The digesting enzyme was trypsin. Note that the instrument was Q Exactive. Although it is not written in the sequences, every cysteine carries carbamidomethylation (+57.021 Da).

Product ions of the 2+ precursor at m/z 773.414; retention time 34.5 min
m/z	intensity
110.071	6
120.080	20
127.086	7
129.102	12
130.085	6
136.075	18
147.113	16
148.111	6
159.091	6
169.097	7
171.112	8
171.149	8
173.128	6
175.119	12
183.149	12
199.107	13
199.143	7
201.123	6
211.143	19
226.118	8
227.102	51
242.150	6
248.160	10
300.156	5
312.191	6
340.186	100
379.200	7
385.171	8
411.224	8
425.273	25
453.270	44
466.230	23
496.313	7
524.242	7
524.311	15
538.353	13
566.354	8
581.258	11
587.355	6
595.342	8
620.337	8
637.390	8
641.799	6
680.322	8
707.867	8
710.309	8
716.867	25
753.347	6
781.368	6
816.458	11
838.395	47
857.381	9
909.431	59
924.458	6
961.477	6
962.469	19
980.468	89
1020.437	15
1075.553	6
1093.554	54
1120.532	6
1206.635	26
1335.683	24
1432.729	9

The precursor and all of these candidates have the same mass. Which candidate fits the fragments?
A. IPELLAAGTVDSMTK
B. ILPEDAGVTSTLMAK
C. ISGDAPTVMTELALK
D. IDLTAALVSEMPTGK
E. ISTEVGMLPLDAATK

A, peptide IPELLAAGTVDSMTK.

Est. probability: 99%
Peak annotations: 340.186 is b3, 980.468 is y10, 909.431 is y9, 1093.554 is y11, 227.102 is internal PE, 838.395 is y8, 453.270 is b4, 1206.635 is y12, 716.867 is y14++, 425.273 is a4, 1335.683 is y13, 466.230 is y4, 211.143 is b2, 147.113 is y1, 199.107 is internal PE-CO, 129.102 is y1-H2O, 183.149 is a2, 581.258 is y5, 248.160 is y2, 1432.729 is y14, 595.342 is internal PELLAA, 566.354 is b5, 637.390 is b6, 707.867 is y14-H2O++, 680.322 is y6, 379.200 is y3, 781.368 is y7, 130.085 is y1-NH3, 201.123 is internal TV, 173.128 is internal TV-CO, 312.191 is a3